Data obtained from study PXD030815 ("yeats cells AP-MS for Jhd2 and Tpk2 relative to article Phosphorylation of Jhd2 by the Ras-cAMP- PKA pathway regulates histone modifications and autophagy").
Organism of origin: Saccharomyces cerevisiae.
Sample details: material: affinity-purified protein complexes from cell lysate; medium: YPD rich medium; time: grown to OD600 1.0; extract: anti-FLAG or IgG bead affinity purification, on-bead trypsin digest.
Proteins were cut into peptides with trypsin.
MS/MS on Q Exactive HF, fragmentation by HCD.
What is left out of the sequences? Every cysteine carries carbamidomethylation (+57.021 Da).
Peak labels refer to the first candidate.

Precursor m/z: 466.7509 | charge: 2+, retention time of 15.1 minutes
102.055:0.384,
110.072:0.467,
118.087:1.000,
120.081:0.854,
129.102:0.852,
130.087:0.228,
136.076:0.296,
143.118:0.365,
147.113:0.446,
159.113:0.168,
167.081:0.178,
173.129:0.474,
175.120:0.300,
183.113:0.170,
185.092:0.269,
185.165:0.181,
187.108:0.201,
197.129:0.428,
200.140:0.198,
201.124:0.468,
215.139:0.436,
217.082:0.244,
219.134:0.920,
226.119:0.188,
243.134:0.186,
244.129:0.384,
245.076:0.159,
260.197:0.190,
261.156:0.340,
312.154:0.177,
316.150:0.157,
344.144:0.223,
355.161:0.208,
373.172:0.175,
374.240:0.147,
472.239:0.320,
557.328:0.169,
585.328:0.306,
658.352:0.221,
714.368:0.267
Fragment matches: [(118.087, "y1 +V"), (219.134, "y2 +T"), (244.129, "b2 +KD"), (373.172, "b3 +E"), (472.239, "b4 +V"), (585.328, "b5 +L"), (714.368, "b6 +E"), (201.124, "y2-H2O"), (226.119, "b2-H2O"), (355.161, "b3-H2O"), (557.328, "a5"), (344.144, "int(DEV)"), (102.055, "imm. E")]
Top hit: KDEVLETV
Match confidence: 0.99
Other contenders: n/a
Modified residues: none | Molecular formula: C40H69N9O16 | Theoretical neutral mass: 931.4862 Da | Precursor error: +1.1 ppm | Explained intensity: 38% | Cleavages seen: 6 of 7 | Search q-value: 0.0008 | Termini: one end was not made by the enzyme | Residues whose order the peaks leave open: K1-D2